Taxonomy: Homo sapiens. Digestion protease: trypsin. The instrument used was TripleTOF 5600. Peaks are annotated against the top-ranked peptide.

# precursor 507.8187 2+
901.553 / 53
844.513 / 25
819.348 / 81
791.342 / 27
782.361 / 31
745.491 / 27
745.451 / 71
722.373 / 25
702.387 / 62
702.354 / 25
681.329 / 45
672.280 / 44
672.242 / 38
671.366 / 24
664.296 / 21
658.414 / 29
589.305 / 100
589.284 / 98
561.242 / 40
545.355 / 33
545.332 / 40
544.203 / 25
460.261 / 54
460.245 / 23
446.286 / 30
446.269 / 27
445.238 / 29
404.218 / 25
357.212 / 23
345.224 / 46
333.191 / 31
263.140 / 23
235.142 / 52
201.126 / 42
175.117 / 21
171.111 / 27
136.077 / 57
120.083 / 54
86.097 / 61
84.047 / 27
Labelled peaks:
175.117 → y1
333.191 → y3
446.269 → y4
545.332 → y5
658.414 → y6
745.451 → y7
844.513 → y8
901.553 → y9
171.111 → b2
357.212 → b4
86.097 → imm L/I
Peptide: LGVSLVLSAR
Conf.: 0.99
Also possible: -
Modified residues: none | Formula: C45H83N13O13 | Calculated mass: 1013.6233 Da | Explained intensity: 25% | Backbone bonds with an ion: 8 of 9 | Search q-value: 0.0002 | Protein match: Dehydrogenase/reductase SDR family member 7 (DHRS7, Q9Y394) | Location: 73-82 | Taxon: Homo sapiens